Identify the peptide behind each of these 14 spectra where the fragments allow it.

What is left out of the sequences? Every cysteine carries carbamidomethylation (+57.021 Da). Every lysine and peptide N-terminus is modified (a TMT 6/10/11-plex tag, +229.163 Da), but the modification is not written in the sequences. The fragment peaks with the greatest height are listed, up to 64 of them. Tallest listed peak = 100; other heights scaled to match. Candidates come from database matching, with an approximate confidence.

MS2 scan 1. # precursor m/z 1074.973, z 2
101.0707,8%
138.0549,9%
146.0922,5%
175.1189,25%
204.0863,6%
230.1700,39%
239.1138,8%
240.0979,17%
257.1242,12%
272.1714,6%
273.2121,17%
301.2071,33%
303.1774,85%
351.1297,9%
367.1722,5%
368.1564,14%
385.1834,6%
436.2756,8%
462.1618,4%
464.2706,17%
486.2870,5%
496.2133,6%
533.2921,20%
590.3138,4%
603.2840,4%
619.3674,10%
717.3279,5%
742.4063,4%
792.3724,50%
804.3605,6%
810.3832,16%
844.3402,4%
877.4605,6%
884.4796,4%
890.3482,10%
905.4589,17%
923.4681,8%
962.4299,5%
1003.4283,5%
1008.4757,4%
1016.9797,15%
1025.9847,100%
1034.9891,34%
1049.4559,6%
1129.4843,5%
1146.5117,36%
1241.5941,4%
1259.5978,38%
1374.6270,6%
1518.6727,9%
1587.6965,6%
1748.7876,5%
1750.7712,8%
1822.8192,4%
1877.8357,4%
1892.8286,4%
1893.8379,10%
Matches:
- AYS(+79.97)GSDLPSGTSGGGGADGAR, 98%
Marked peaks:
- 175.1189: y1 +R
- 303.1774: y3 +GA
- 603.2840: y7
- 717.3279: y9 +GG
- 804.3605: y10 +S
- 962.4299: y12 +GT
- 1049.4559: y13 +S
- 1146.5117: y14 +P
- 1259.5978: y15 +L
- 1374.6270: y16 +D
- 1518.6727: y18 +GS
- 301.2071: b1 +A
- 464.2706: b2 +Y
- 890.3482: b6
- 1003.4283: b7 +L
- 1129.4843: y14-NH3
- 1241.5941: y15-H2O
- 1587.6965: y19-H3PO4
- 1750.7712: y20-H3PO4
- 533.2921: b3-H3PO4
- 590.3138: b4-H3PO4
- 792.3724: b6-H3PO4
- 905.4589: b7-H3PO4
- 1748.7876: b18-H3PO4
- 273.2121: a1
- 436.2756: a2
- 1025.9847: prec-H3PO4++
- 230.1700: cleaved tag

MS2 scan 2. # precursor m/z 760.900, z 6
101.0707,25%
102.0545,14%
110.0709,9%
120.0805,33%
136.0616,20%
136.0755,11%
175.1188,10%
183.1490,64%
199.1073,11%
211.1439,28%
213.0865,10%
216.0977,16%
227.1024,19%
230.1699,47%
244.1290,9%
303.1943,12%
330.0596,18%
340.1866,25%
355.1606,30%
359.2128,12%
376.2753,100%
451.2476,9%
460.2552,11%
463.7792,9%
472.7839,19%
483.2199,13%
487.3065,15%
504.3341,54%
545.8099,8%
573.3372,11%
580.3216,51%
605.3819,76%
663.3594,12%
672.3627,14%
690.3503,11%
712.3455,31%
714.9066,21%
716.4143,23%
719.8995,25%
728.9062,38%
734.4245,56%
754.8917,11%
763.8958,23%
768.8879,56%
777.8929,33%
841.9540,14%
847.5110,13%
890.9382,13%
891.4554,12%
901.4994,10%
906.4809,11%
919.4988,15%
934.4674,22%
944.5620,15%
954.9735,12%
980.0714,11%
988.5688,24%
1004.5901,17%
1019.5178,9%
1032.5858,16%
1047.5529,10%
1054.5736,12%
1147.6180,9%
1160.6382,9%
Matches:
- ETESGKS(+79.97)PSLPEQQNTAFDPAEVRPAPTLPIETQK, 85%
Marked peaks:
- 376.2753: y1 +K
- 504.3341: y2 +Q
- 605.3819: y3 +T
- 303.1943: y3++
- 734.4245: y4 +E
- 847.5110: y5 +I
- 944.5620: y6 +P
- 472.7839: y6++
- 988.5688: y16++
- 359.2128: b1 +E
- 460.2552: b2 +T
- 545.8099: b6++
- 777.8929: b10++
- 890.9382: b12++ +PE
- 954.9735: b13++ +Q
- 487.3065: y2-NH3
- 716.4143: y4-H2O
- 463.7792: y6-H2O++
- 580.3216: b7-H3PO4++
- 672.3627: b9-H3PO4++
- 712.3455: b9-H2O++
- 728.9062: b10-H3PO4++
- 768.8879: b10-H2O++
- 841.9540: b12-H3PO4++
- 183.1490: LP-CO internal
- 199.1073: PT internal
- 211.1439: LP internal
- 213.0865: DP internal
- 216.0977: NT internal
- 227.1024: PE internal
- 340.1866: LPE internal
- 355.1606: PEQ internal
- 483.2199: PEQQ internal
- 101.0707: immonium Q
- 102.0545: immonium E
- 120.0805: immonium F
- 230.1699: cleaved tag

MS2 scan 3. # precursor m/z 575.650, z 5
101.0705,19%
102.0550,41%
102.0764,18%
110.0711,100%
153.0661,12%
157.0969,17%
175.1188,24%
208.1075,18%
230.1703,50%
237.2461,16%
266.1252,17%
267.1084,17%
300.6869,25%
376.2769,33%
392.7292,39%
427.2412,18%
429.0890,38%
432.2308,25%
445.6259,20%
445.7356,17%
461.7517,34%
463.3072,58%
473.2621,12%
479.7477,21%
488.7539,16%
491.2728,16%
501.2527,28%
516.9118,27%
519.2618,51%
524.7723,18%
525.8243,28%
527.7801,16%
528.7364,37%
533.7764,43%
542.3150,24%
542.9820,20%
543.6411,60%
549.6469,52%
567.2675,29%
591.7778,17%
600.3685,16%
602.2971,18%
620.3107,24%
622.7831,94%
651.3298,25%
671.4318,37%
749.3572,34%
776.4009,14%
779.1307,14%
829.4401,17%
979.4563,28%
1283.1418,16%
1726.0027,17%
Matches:
- DSSTETEHQPSS(+79.97)PGSSS(+79.97)PSHSK, 60%
- DSSTETEHQPS(+79.97)SPGSSS(+79.97)PSHSK, 15%
- DSSTETEHQPSSPGSS(+79.97)S(+79.97)PSHSK, 10%
- DSSTETEHQPSSPGS(+79.97)SS(+79.97)PSHSK, 5%
Localization is not certain.
Marked peaks for the first candidate:
- 376.2769: y1 +K
- 463.3072: y2 +S
- 600.3685: y3 +H
- 300.6869: y3++
- 392.7292: y5++ +PS
- 591.7778: y9++
- 432.2308: b2 +DS
- 519.2618: b3 +S
- 620.3107: b4 +T
- 749.3572: b5 +E
- 979.4563: b7 +TE
- 622.7831: b9++ +HQ
- 427.2412: y6-H3PO4++
- 501.2527: b3-H2O
- 602.2971: b4-H2O
- 491.2728: a3
- 266.1252: HQ internal
- 267.1084: EH internal
- 101.0705: immonium Q
- 102.0550: immonium E
- 110.0711: immonium H
- 230.1703: cleaved tag

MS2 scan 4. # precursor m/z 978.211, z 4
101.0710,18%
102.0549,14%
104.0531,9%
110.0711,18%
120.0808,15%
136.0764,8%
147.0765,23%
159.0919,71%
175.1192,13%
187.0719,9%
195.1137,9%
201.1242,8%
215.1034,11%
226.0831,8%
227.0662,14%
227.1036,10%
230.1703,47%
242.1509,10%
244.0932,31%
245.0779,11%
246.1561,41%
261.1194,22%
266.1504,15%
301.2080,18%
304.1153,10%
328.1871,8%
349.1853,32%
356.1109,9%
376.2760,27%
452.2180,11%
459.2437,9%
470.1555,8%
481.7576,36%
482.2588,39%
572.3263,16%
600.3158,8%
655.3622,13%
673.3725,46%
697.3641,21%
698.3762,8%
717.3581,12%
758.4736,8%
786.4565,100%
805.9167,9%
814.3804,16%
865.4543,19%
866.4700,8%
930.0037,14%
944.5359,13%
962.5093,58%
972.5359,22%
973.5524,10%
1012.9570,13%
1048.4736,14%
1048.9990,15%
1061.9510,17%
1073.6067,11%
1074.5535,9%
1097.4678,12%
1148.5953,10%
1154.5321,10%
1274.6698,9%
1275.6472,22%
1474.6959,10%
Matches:
- APEGDDFLS(+79.97)LHADSDGEGALQVDLGEPPAPPAADAR, 55%
- APEGDDFLSLHADS(+79.97)DGEGALQVDLGEPPAPPAADAR, 30%
Localization is not certain.
Marked peaks for the first candidate:
- 175.1192: y1 +R
- 246.1561: y2 +A
- 600.3158: y6
- 697.3641: y7 +P
- 349.1853: y7++
- 865.4543: y9 +PA
- 962.5093: y10 +P
- 481.7576: y10++
- 301.2080: b1 +A
- 814.3804: b6
- 1061.9510: b18++
- 1097.4678: b19++ +A
- 1012.9570: b18-H3PO4++
- 1048.4736: b19-H3PO4++
- 226.0831: GEG-H2O internal
- 242.1509: GAL internal
- 244.0932: GEG internal
- 266.1504: PPA internal
- 328.1871: VDL internal
- 452.2180: PPAAD internal
- 101.0710: immonium Q
- 102.0549: immonium E
- 110.0711: immonium H
- 120.0808: immonium F
- 230.1703: cleaved tag
- 482.2588: y10++ M+1
Probably mixed in: DNLTLWTSDMQGDGEEQNKEALQDVEDENQ, charge 4, m/z 978.20; its peaks: y1 147.0765, y2 261.1194, b2 459.2437, b3 572.3263, b4 673.3725, b5 786.4565, b6 972.5359, b9 1275.6472

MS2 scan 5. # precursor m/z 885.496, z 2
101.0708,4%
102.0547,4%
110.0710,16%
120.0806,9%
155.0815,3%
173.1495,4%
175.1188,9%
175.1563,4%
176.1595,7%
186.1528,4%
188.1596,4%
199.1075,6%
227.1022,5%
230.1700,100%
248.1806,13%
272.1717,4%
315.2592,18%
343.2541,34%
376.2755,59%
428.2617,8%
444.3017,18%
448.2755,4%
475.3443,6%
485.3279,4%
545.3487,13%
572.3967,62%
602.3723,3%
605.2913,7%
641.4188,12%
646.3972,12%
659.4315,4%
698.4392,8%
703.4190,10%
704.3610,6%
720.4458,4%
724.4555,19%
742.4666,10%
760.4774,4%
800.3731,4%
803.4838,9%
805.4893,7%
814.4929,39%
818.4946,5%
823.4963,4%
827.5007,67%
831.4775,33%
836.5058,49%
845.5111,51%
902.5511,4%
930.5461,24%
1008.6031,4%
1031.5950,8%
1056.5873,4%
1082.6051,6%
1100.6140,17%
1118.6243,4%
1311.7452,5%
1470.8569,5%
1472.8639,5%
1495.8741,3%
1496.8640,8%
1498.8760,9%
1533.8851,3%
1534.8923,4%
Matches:
- LTTTGQVTS(+79.97)PVK, 98%
Marked peaks:
- 376.2755: y1 +K
- 475.3443: y2 +V
- 572.3967: y3 +P
- 343.2541: b1 +L
- 444.3017: b2 +T
- 545.3487: b3 +T
- 646.3972: b4 +T
- 703.4190: b5 +G
- 831.4775: b6 +Q
- 930.5461: b7 +V
- 1031.5950: b8 +T
- 641.4188: y4-H3PO4
- 742.4666: y5-H3PO4
- 1100.6140: b9-H3PO4
- 315.2592: a1
- 803.4838: a6
- 902.5511: a7
- 836.5058: prec-H3PO4++
- 101.0708: immonium Q
- 230.1700: cleaved tag

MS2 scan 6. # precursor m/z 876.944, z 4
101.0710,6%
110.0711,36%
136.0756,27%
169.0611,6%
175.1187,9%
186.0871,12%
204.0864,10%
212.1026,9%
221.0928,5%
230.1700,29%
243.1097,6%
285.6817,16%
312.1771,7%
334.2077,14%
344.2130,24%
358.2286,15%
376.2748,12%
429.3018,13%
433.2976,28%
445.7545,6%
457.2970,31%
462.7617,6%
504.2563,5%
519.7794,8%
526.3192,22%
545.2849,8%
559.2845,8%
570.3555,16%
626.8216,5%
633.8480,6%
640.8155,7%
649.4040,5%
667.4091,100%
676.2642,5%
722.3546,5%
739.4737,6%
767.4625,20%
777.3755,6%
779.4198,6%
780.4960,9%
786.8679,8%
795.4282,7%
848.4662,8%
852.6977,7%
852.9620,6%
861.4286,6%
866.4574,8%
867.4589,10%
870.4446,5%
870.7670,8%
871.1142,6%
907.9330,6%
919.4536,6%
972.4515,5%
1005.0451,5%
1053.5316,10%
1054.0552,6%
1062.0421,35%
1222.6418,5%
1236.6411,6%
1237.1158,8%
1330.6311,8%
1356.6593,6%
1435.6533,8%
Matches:
- NIPNVPENDANKNEDPSS(+79.97)NHLPHGK, 55%
- NIPNVPENDANKNEDPS(+79.97)SNHLPHGK, 35%
Localization is not certain.
Marked peaks for the first candidate:
- 376.2748: y1 +K
- 433.2976: y2 +G
- 570.3555: y3 +H
- 285.6817: y3++
- 667.4091: y4 +P
- 334.2077: y4++
- 780.4960: y5 +L
- 344.2130: b1 +N
- 457.2970: b2 +I
- 767.4625: b5 +PNV
- 1062.0421: b15++
- 1053.5316: b15-NH3++
- 429.3018: a2
- 186.0871: AN internal
- 212.1026: PN internal
- 110.0711: immonium H
- 230.1700: cleaved tag

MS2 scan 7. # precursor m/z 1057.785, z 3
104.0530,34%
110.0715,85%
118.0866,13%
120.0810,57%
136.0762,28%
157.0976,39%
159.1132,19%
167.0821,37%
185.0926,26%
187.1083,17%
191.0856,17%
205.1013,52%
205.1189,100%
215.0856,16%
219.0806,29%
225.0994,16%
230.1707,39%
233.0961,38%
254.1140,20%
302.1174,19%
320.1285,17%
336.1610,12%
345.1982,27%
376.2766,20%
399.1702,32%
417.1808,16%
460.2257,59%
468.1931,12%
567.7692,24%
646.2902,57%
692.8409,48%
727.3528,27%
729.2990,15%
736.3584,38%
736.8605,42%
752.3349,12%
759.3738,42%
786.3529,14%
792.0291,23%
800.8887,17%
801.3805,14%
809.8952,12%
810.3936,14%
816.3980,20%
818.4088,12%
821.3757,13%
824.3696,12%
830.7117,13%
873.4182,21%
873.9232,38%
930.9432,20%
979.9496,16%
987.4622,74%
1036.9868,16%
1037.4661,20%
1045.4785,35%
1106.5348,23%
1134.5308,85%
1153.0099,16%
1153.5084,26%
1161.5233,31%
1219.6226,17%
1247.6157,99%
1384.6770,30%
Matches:
- DDGELGGNFLHSFQNDNYS(+79.97)PSMTMSV, 95%
Marked peaks:
- 118.0866: y1 +V
- 205.1189: y2 +S
- 336.1610: y3 +M
- 752.3349: y7
- 345.1982: b1 +D
- 460.2257: b2 +D
- 646.2902: b4 +GE
- 759.3738: b5 +L
- 816.3980: b6 +G
- 873.4182: b7 +G
- 987.4622: b8 +N
- 1134.5308: b9 +F
- 1247.6157: b10 +L
- 1384.6770: b11 +H
- 692.8409: b11++
- 736.3584: b12++ +S
- 809.8952: b13++ +F
- 873.9232: b14++ +Q
- 930.9432: b15++ +N
- 1045.4785: b17++ +DN
- 187.1083: y2-H2O
- 727.3528: b12-H2O++
- 800.8887: b13-H2O++
- 801.3805: b13-NH3++
- 979.9496: b16-NH3++
- 1161.5233: b19-H3PO4++
- 1106.5348: a9
- 1219.6226: a10
- 157.0976: PS-CO internal
- 167.0821: PS-H2O internal
- 185.0926: PS internal
- 191.0856: SM-CO internal
- 205.1013: MT-CO internal
- 215.0856: MT-H2O internal
- 219.0806: SM internal
- 225.0994: HS internal
- 233.0961: MT internal
- 302.1174: SMT-H2O internal
- 320.1285: SMT internal
- 417.1808: PSMT internal
- 104.0530: immonium M
- 110.0715: immonium H
- 120.0810: immonium F
- 136.0762: immonium Y
- 230.1707: cleaved tag
- 736.8605: b12++ M+1
- 810.3936: b13++ M+1

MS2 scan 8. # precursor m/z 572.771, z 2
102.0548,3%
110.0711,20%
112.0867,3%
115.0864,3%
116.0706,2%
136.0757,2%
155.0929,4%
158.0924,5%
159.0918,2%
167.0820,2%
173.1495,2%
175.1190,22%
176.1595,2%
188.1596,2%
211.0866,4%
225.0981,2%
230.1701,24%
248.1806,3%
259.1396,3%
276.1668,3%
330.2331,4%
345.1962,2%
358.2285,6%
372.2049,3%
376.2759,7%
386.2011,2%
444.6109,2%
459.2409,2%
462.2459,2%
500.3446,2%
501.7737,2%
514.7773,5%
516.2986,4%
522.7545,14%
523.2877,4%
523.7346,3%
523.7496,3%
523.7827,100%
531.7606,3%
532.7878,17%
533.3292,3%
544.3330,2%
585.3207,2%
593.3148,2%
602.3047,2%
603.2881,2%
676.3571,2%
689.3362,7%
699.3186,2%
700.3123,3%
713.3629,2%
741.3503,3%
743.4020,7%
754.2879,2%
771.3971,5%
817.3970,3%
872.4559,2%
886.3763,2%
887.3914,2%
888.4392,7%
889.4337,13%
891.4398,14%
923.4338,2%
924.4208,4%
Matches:
- QSAS(+79.97)WTR, 95%
Marked peaks:
- 175.1190: y1 +R
- 276.1668: y2 +T
- 462.2459: y3 +W
- 358.2285: b1 +Q
- 516.2986: b3 +SA
- 158.0924: y1-NH3
- 259.1396: y2-NH3
- 602.3047: y5-H3PO4
- 689.3362: y6-H3PO4
- 585.3207: b4-H3PO4
- 771.3971: b5-H3PO4
- 330.2331: a1
- 523.7827: prec-H3PO4++
- 112.0867: immonium R-NH3
- 159.0918: immonium W
- 230.1701: cleaved tag

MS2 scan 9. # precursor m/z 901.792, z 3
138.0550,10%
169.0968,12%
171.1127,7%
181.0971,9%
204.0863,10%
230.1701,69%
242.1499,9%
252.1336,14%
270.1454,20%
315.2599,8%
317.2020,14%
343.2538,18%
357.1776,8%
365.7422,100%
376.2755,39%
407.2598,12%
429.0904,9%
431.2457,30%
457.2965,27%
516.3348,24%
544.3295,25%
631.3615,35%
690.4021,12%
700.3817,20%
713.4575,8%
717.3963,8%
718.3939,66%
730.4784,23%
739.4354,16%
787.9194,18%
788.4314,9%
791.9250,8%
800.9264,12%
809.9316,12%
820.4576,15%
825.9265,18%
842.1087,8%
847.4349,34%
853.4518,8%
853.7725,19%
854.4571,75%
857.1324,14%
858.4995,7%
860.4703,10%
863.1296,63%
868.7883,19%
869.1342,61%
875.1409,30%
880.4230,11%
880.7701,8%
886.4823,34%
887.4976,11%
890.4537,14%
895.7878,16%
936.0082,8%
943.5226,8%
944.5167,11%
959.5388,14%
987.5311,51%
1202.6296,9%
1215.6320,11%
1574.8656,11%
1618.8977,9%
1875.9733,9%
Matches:
- SNISSPATPTASSSSSTT(+79.97)PTRK, 55%
- SNISSPATPTAS(+79.97)SSSSTTPTRK, 5%
- SNISSPATPTASS(+79.97)SSSTTPTRK, 5%
- SNISSPATPTASSSS(+79.97)STTPTRK, 5%
Localization is not certain.
Marked peaks for the first candidate:
- 376.2755: y1 +K
- 730.4784: y4 +PTR
- 365.7422: y4++
- 317.2020: b1 +S
- 431.2457: b2 +N
- 544.3295: b3 +I
- 631.3615: b4 +S
- 718.3939: b5 +S
- 886.4823: b7 +PA
- 987.5311: b8 +T
- 713.4575: y4-NH3
- 407.2598: y5-H3PO4++
- 809.9316: y14-H3PO4++
- 700.3817: b5-H2O
- 516.3348: a3
- 690.4021: a5
- 959.5388: a8
- 869.1342: prec-H3PO4+++
- 895.7878: prec-H2O+++
- 169.0968: PA internal
- 252.1336: PAT-H2O internal
- 270.1454: PAT internal
- 357.1776: SPAT internal
- 230.1701: cleaved tag

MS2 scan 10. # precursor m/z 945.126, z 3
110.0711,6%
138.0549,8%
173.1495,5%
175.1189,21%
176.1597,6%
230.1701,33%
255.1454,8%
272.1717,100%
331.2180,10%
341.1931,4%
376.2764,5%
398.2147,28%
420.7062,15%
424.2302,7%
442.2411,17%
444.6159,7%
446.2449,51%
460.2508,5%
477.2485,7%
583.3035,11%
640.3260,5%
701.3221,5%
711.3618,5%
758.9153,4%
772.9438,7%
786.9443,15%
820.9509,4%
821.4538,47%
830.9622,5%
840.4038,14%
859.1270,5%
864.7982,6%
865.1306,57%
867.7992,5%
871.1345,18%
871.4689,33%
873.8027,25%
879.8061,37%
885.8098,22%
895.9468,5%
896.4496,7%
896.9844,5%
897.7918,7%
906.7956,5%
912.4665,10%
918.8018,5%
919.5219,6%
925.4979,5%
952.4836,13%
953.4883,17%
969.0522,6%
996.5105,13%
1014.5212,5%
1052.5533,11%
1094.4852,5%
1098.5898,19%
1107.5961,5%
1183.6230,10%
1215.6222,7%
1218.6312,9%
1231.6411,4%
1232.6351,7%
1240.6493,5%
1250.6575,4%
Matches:
- TDHGAEIVYKS(+79.97)PVVSGDTS(+79.97)PR, 98%
Marked peaks:
- 175.1189: y1 +R
- 272.1717: y2 +P
- 1094.4852: y10
- 331.2180: b1 +T
- 446.2449: b2 +D
- 583.3035: b3 +H
- 640.3260: b4 +G
- 711.3618: b5 +A
- 840.4038: b6 +E
- 420.7062: b6++
- 953.4883: b7 +I
- 477.2485: b7++
- 1052.5533: b8 +V
- 1215.6222: b9 +Y
- 786.9443: b10++ +K
- 255.1454: y2-NH3
- 341.1931: y3-H3PO4
- 442.2411: y4-H3PO4
- 701.3221: y7-H3PO4
- 996.5105: y10-H3PO4
- 821.4538: b11-H3PO4++
- 919.5219: b13-H3PO4++
- 969.0522: b14-H3PO4++
- 1098.5898: b17-H3PO4++
- 925.4979: a7
- 912.4665: prec-H3PO4+++
- 110.0711: immonium H
- 230.1701: cleaved tag

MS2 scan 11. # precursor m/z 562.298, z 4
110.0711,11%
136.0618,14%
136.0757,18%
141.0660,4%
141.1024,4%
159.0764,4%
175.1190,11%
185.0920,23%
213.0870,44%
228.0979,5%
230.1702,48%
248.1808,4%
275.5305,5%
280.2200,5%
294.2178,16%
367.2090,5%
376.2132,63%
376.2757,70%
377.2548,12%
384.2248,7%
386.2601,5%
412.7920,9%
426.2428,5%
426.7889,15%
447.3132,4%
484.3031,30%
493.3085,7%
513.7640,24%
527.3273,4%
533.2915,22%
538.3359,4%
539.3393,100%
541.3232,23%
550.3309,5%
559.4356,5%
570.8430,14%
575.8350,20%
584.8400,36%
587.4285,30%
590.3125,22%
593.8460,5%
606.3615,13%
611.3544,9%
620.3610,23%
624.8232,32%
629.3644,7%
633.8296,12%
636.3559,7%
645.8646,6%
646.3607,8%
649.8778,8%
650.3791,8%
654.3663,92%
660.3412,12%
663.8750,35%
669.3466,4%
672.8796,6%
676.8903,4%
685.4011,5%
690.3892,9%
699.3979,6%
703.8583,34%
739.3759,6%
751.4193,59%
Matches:
- KPS(+79.97)VDNSASAPDYK, 99%
Marked peaks:
- 376.2757: y1 +K
- 539.3393: y2 +Y
- 654.3663: y3 +D
- 751.4193: y4 +P
- 376.2132: y4++
- 587.4285: b1 +K
- 294.2178: b1++
- 426.2428: b3++ +PS(+79.97)
- 533.2915: b5++ +VD
- 590.3125: b6++ +N
- 633.8296: b7++ +S
- 669.3466: b8++ +A
- 636.3559: y3-H2O
- 367.2090: y4-H2O++
- 377.2548: b3-H3PO4++
- 426.7889: b4-H3PO4++
- 484.3031: b5-H3PO4++
- 541.3232: b6-H3PO4++
- 584.8400: b7-H3PO4++
- 624.8232: b7-H2O++
- 620.3610: b8-H3PO4++
- 660.3412: b8-H2O++
- 663.8750: b9-H3PO4++
- 703.8583: b9-H2O++
- 699.3979: b10-H3PO4++
- 739.3759: b10-H2O++
- 559.4356: a1
- 141.0660: SA-H2O internal
- 159.0764: SA internal
- 185.0920: PD-CO internal
- 213.0870: PD internal
- 136.0757: immonium Y
- 230.1702: cleaved tag

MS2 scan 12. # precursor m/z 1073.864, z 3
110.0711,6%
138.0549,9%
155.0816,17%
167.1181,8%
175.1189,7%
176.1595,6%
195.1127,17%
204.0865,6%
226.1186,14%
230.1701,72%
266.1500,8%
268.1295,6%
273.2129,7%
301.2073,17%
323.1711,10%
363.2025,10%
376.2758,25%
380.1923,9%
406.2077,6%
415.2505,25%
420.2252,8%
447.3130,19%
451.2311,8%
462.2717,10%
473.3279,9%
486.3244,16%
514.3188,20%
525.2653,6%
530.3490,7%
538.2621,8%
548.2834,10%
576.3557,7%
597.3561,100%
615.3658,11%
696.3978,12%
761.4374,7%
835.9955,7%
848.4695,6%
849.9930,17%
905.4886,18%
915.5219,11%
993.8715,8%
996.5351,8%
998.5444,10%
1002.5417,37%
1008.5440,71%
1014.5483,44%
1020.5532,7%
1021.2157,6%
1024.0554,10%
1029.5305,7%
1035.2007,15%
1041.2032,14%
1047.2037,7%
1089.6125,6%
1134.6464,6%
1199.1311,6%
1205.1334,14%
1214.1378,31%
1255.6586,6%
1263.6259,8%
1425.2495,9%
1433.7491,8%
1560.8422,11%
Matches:
- ANVT(+79.97)PQSSS(+79.97)ELRPTTTAALGSGQEAK, 40%
- ANVTPQSS(+79.97)S(+79.97)ELRPTTTAALGSGQEAK, 25%
- ANVTPQS(+79.97)SS(+79.97)ELRPTTTAALGSGQEAK, 15%
- ANVT(+79.97)PQS(+79.97)SSELRPTTTAALGSGQEAK, 5%
Localization is not certain.
Marked peaks for the first candidate:
- 376.2758: y1 +K
- 447.3130: y2 +A
- 576.3557: y3 +E
- 761.4374: y5 +GQ
- 848.4695: y6 +S
- 905.4886: y7 +G
- 1089.6125: y9 +AL
- 1560.8422: y14
- 915.5219: y16++ +LR
- 301.2073: b1 +A
- 415.2505: b2 +N
- 514.3188: b3 +V
- 1014.5483: y18-H3PO4++
- 1214.1378: y22-H3PO4++
- 597.3561: b4-H3PO4
- 996.5351: b8-H3PO4
- 273.2129: a1
- 486.3244: a3
- 1041.2032: prec-H3PO4+++
- 226.1186: PQ internal
- 230.1701: cleaved tag

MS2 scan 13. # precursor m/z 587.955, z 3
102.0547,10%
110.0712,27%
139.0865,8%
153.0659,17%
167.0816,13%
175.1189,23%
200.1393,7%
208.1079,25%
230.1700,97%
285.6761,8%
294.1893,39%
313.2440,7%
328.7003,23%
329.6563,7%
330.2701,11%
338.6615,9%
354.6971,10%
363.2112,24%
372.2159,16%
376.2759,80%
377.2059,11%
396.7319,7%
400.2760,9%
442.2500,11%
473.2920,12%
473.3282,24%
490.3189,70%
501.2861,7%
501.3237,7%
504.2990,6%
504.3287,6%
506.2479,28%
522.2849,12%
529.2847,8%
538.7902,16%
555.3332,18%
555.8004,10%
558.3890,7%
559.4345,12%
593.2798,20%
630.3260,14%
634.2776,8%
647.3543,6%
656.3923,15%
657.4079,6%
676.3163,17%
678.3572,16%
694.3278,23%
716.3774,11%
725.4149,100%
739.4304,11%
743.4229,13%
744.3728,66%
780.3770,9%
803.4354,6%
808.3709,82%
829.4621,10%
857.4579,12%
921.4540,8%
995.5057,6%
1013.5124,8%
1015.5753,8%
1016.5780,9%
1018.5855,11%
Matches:
- M(+15.99)ESTNLSS(+79.97)PNK, 98%
Marked peaks:
- 376.2759: y1 +K
- 490.3189: y2 +N
- 294.1893: y3++ +P
- 377.2059: b1 +M(+15.99)
- 506.2479: b2 +E
- 593.2798: b3 +S
- 694.3278: b4 +T
- 808.3709: b5 +N
- 921.4540: b6 +L
- 473.2920: y2-NH3
- 285.6761: y3-NH3++
- 656.3923: y4-H3PO4
- 328.7003: y4-H3PO4++
- 743.4229: y5-H3PO4
- 372.2159: y5-H3PO4++
- 442.2500: b2-CH4SO
- 529.2847: b3-CH4SO
- 630.3260: b4-CH4SO
- 676.3163: b4-H2O
- 744.3728: b5-CH4SO
- 857.4579: b6-CH4SO
- 780.3770: a5
- 102.0547: immonium E
- 230.1700: cleaved tag

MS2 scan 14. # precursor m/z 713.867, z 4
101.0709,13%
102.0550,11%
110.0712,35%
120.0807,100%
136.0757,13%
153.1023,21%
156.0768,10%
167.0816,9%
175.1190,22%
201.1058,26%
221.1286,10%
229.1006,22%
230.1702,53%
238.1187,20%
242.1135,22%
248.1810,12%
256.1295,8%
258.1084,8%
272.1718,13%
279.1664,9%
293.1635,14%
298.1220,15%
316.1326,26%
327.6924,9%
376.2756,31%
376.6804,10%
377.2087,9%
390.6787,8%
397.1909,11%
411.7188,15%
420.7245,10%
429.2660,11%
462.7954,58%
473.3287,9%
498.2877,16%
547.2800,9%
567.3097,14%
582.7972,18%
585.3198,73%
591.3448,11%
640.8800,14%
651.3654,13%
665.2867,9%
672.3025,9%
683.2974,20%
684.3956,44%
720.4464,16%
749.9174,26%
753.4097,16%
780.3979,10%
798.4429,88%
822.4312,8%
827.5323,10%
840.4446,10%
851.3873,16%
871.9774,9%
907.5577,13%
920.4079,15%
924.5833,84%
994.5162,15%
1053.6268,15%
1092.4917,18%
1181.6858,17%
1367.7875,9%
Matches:
- AQS(+79.97)SPASATFPMSVQEPPTKPR, 80%
- AQSS(+79.97)PASATFPMSVQEPPTKPR, 15%
Localization is not certain.
Marked peaks for the first candidate:
- 175.1190: y1 +R
- 272.1718: y2 +P
- 827.5323: y5 +PTK
- 924.5833: y6 +P
- 462.7954: y6++
- 1053.6268: y7 +E
- 1181.6858: y8 +Q
- 591.3448: y8++
- 640.8800: y9++ +V
- 1367.7875: y10 +S
- 684.3956: y10++
- 749.9174: y11++ +M
- 798.4429: y12++ +P
- 871.9774: y13++ +F
- 429.2660: b2 +AQ
- 683.2974: b4 +S(+79.97)S
- 851.3873: b6 +PA
- 907.5577: y6-NH3
- 498.2877: b3-H3PO4
- 585.3198: b4-H3PO4
- 665.2867: b4-H2O
- 753.4097: b6-H3PO4
- 840.4446: b7-H3PO4
- 920.4079: b7-H2O
- 1092.4917: b9-H2O
- 201.1058: PM-CO internal
- 229.1006: PM internal
- 238.1187: SPA-H2O internal
- 256.1295: SPA internal
- 258.1084: QE internal
- 298.1220: PMS-H2O internal
- 316.1326: PMS internal
- 672.3025: PMSVQE internal
- 101.0709: immonium Q
- 102.0550: immonium E
- 120.0807: immonium F
- 230.1702: cleaved tag

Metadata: Organism of origin: Rattus norvegicus. Protease for the digest: trypsin. Instrument | LTQ Orbitrap Elite.